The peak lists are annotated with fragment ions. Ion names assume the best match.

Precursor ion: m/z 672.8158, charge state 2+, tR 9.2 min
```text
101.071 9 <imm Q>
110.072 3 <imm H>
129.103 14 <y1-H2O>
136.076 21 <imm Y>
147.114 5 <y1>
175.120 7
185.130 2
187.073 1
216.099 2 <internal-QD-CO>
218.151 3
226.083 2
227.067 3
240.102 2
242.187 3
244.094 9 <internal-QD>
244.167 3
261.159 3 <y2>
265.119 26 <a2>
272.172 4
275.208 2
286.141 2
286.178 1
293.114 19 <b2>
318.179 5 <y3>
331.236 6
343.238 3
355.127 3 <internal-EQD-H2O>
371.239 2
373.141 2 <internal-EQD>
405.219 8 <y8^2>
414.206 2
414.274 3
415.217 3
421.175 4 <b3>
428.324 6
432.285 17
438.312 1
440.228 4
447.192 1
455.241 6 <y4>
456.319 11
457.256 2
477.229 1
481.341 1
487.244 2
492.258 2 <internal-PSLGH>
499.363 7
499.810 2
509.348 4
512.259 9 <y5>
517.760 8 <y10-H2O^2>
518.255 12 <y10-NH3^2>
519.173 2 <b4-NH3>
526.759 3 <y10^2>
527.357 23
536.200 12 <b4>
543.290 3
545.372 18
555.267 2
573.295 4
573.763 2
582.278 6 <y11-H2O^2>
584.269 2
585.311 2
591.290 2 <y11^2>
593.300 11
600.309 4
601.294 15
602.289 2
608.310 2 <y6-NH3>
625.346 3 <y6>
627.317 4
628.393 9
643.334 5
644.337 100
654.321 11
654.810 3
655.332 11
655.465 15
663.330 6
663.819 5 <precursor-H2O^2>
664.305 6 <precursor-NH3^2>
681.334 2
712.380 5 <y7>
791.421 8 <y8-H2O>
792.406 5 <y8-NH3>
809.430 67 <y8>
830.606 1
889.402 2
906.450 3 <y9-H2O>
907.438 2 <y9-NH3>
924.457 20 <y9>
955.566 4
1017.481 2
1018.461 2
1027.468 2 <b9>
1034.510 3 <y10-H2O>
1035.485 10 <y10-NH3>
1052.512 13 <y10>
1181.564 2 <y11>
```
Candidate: YEQDPSLGHGNK (confidence 0.99)
Modified residues: none; Chemical formula: C57H85N17O21; Calculated mass: 1343.6106 Da; Precursor error: +4.8 ppm; Explained intensity: 48%; Bond coverage: 11 of 11; Species: Nitratidesulfovibrio vulgaris; Residues whose order the peaks leave open: none

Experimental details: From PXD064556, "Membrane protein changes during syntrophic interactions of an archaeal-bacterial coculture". The study's record names Nitratidesulfovibrio vulgaris str. Hildenborough and Methanococcus maripaludis S2. Conditions of this sample: material: whole cells; medium: CCMA medium, anaerobic, 37 °C; time: stationary phase. The protease used was trypsin. Setup: Orbitrap Exploris 480, HCD.